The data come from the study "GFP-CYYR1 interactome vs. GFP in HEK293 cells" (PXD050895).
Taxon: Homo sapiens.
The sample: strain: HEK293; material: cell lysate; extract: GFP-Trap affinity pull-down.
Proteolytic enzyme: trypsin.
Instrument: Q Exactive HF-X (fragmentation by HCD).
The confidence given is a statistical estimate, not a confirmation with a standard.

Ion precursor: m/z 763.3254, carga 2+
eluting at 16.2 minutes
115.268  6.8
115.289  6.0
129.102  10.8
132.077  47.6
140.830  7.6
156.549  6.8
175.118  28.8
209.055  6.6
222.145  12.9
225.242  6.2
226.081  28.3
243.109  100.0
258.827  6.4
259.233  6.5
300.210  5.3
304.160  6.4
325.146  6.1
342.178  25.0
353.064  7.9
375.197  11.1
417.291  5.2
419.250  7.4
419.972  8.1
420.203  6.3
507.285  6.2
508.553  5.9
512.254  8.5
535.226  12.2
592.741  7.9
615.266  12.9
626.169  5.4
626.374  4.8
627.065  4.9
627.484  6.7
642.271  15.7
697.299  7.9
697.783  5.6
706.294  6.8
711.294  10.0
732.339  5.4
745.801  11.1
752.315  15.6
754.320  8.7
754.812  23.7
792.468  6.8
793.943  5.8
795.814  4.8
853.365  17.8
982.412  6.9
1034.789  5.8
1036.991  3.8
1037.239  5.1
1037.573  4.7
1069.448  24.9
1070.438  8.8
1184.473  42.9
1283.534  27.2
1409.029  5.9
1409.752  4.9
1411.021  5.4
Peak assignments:
- 175.118: y1+ +R
- 304.160: y2+ +E
- 375.197: y3+ +A
- 512.254: y4+ +H
- 615.266: y5+ +C
- 752.315: y6+ +H
- 853.365: y7+ +T
- 982.412: y8+ +E
- 1069.448: y9+ +S
- 535.226: y9++
- 1184.473: y10+ +D
- 592.741: y10++
- 1283.534: y11+ +V
- 642.271: y11++
- 706.294: y12++ +Q
- 243.109: b2+ +NQ
- 342.178: b3+ +V
- 697.299: y12-H2O++
- 697.783: y12-NH3++
- 226.081: b2-NH3+
- 325.146: b3-NH3+
- 754.320: parent-H2O++
- 754.812: parent-NH3++
Best match: NQVDSETHCHAER
Posterior probability: 99%
Other candidates: none
Calculated mass: 1524.6376 Da; Mass error: -0.9 ppm; Source protein: DNA dC->dU-editing enzyme APOBEC-3C (APOBEC3C, Q9NRW3); Precursor neutral mass: 1524.636 Da